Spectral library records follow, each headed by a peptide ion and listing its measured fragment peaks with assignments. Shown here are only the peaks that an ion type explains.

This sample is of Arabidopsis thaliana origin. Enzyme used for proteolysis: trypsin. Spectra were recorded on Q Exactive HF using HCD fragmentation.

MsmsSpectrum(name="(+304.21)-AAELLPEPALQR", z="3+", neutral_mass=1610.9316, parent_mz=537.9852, mz_values=[101.072, 102.056, 158.093, 175.119, 282.181, 286.151, 292.679, 305.214, 376.251, 410.240, 416.262, 447.289, 487.300, 548.334, 567.324, 576.331, 584.352, 661.418, 689.415, 713.395, 802.497, 810.447], intensity_values=[60, 217, 45, 207, 52, 48, 79, 279, 158, 44, 58, 199, 62, 96, 83, 999, 736, 93, 452, 57, 75, 558], annotation=["Q immonium", "E immonium", "y1-NH3", "y1", "internal PAL", "y2-NH3", "y5^2+", "intact tag", "b1", "internal PALQ", "y3", "b2", "y4", "a3", "y5-NH3", "b3", "y5", "a4", "b4", "y6", "b5", "y7"])
Assignment confidence: near certain, 99%

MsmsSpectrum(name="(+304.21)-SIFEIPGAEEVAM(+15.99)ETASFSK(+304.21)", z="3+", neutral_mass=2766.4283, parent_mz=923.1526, mz_values=[102.056, 120.081, 155.082, 201.087, 219.080, 226.119, 259.075, 259.093, 277.085, 305.214, 348.123, 355.162, 392.246, 451.320, 484.204, 505.331, 538.353, 583.272, 652.401, 685.420, 753.446, 772.452, 781.441, 843.490, 866.531, 894.525, 944.537, 1048.601, 1073.578, 1119.638, 1227.652, 1248.678, 1377.722, 1476.792], intensity_values=[38, 85, 77, 31, 59, 95, 29, 31, 71, 69, 41, 218, 80, 391, 305, 111, 383, 66, 100, 179, 53, 270, 690, 141, 89, 999, 101, 29, 47, 42, 31, 34, 58, 41], annotation=["E immonium", "F immonium", "internal PG", "internal AE", "internal AM(+15.99)", "internal PGA", "internal M(+15.99)E-H2O", "internal EE", "internal M(+15.99)E", "intact tag", "internal AM(+15.99)E", "internal PGAE", "b1", "y1", "internal PGAEE", "b2", "y2", "internal PGAEEV", "b3", "y3", "a4", "y4", "b4", "y5", "a5", "b5", "y6", "b7", "y7", "b8", "y9-CH4SO", "b9", "b10", "b11"])
Assignment confidence: near certain, 99%

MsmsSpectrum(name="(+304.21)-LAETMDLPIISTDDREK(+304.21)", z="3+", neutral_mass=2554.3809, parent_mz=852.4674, mz_values=[102.055, 104.053, 183.149, 201.087, 211.144, 247.075, 302.134, 305.214, 348.122, 368.735, 390.303, 418.298, 426.248, 451.319, 489.335, 618.377, 701.415, 719.426, 736.463, 739.412, 795.953, 850.468, 965.491, 1050.580, 1067.564, 1069.551, 1078.575, 1137.569, 1154.595, 1267.678, 1380.761, 1460.795, 1477.817, 1590.907, 1705.937], intensity_values=[72, 144, 204, 70, 185, 70, 72, 554, 195, 272, 337, 749, 250, 670, 335, 426, 61, 367, 287, 308, 234, 102, 999, 64, 71, 62, 364, 75, 291, 199, 78, 66, 682, 154, 105], annotation=["E immonium", "M immonium", "internal LP-CO", "internal AE", "internal LP", "internal MD", "internal AET", "intact tag", "internal TMD", "y3^2+", "a1", "b1", "y4^2+", "y1", "b2", "b3", "b4-H2O", "b4", "y3", "y10^2+", "y11^2+", "b5", "b6", "a7", "y6", "y16^2+", "b7", "y7-NH3", "y7", "y8", "y9", "y10-NH3", "y10", "y11", "y12"])
Assignment confidence: near certain, 99%